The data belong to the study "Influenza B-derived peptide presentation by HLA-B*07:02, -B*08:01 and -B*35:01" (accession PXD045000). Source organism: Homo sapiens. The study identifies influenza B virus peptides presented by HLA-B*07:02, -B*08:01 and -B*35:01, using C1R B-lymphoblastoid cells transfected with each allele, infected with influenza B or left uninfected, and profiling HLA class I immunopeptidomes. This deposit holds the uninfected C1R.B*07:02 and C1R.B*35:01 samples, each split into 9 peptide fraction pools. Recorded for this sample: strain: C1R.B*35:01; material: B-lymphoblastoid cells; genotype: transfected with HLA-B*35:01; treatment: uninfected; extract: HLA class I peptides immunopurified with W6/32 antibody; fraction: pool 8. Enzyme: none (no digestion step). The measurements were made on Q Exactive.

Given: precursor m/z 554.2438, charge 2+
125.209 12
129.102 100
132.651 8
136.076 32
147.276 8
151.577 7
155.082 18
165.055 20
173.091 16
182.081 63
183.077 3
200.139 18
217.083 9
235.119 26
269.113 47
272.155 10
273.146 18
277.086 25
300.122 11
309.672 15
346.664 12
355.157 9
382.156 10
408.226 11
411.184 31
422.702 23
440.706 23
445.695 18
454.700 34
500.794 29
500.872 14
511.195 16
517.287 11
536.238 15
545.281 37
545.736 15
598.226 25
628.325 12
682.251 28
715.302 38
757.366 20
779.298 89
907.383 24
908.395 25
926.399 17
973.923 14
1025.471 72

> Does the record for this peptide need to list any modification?
Yes. The peptide carries the following: oxidation on M6.

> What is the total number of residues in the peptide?
It has 9 residues.

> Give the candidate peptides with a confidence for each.
EAKPHM[Oxidation]ESY
Posterior probability: 99%

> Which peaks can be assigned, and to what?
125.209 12 ?
129.102 100 ?
132.651 8 ?
136.076 32 imm. Y
147.276 8 ?
151.577 7 ?
155.082 18 ?
165.055 20 ?
173.091 16 a2
182.081 63 y1
183.077 3 b2-H2O
200.139 18 internal AK
217.083 9 internal ES
235.119 26 internal PH
269.113 47 y2
272.155 10 ?
273.146 18 b5-H2O 2+
277.086 25 internal M[Oxidation]E
300.122 11 ?
309.672 15 ?
346.664 12 b6-H2O 2+
355.157 9 ?
382.156 10 ?
408.226 11 b4-H2O
411.184 31 b7-H2O 2+
422.702 23 ?
440.706 23 ?
445.695 18 y7-NH3 2+
454.700 34 b8-H2O 2+
500.794 29 ?
500.872 14 ?
511.195 16 internal PHM[Oxidation]E
517.287 11 ?
536.238 15 ?
545.281 37 b5-H2O
545.736 15 precursor-NH3 2+
598.226 25 internal PHM[Oxidation]ES
628.325 12 ?
682.251 28 y5
715.302 38 y6-CH4SO
757.366 20 ?
779.298 89 y6
907.383 24 y7
908.395 25 b8-H2O
926.399 17 b8
973.923 14 ?
1025.471 72 ?

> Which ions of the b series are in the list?
b8.